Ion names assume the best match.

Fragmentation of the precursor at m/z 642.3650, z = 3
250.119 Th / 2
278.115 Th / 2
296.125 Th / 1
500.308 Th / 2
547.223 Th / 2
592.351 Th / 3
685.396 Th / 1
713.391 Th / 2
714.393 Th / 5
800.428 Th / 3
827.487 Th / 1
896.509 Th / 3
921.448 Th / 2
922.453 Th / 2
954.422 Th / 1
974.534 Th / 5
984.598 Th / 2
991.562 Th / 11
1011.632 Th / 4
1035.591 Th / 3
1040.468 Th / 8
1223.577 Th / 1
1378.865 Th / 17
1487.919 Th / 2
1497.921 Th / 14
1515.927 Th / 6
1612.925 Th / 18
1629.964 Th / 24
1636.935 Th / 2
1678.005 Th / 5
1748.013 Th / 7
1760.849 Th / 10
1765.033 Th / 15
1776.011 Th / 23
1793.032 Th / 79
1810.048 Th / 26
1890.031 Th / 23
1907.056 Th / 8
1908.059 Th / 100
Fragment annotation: 1793.03 (b_14) | 1810.05 (y_14) | 1629.96 (b_13) | 1776.01 (b_14-17) | 1612.93 (b_13-17) | 1378.87 (b_11) | 1765.03 (a_14) | 1497.92 (b_12-18) | 1515.93 (b_12) | 896.51 (b_7) | 1636.94 (y_13-17) | 547.22 (y_4) | 278.12 (y_2-18) | 296.13 (y_2) | 827.49 (y_13^2+)
Top candidate: DRQLNLRLLKKHNYN [99%]
PTMs: none
Calculated monoisotopic mass: 1924.0755 Da
Precursor error: -1.2 ppm
Bond coverage: 7 of 14
Species: Homo sapiens
Order not shown by the fragments: Q3-R7, L8-K11

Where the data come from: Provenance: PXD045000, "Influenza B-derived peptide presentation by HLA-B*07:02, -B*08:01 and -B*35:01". This one is from Homo sapiens. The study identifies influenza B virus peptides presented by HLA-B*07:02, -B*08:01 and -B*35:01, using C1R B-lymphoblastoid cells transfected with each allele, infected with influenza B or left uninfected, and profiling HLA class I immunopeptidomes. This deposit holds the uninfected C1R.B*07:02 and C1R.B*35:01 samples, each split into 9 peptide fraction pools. Conditions of this sample: strain: C1R.B*07:02; material: B-lymphoblastoid cells; genotype: transfected with HLA-B*07:02; treatment: uninfected; extract: HLA class I peptides immunopurified with W6/32 antibody; fraction: pool 6. These are peptides measured without any protease digest. Instrument used: Q Exactive.